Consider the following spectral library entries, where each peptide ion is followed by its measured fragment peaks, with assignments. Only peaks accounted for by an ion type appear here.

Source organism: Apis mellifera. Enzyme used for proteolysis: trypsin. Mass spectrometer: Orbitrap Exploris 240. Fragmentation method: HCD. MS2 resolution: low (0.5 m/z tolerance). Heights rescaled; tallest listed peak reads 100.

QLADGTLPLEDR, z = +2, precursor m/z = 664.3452
175.19 100 y1+
214.23 75 a2+
224.23 27 b2-H2O+
242.26 30 b2+
272.21 24 y2-H2O+
290.19 30 y2+
296.21 28 b3-NH3+
629.34 90 y5+
630.35 26 y5+ 13C
742.48 26 y6+
900.57 71 y8+
901.62 30 y8+ 13C
1015.61 27 y9+
1086.67 58 y10+
1087.66 37 y10+ 13C
Est. probability: 0.99

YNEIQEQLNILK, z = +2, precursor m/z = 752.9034
129.18 34 y1-H2O+
147.16 38 y1+
242.18 31 y2-H2O+
260.22 36 y2+
261.11 36 b2-NH3+
278.16 100 b2+
390.20 27 b3-NH3+
407.23 85 b3+
487.41 26 y4+
600.42 20 y5+
985.60 28 y8+
Est. probability: 0.99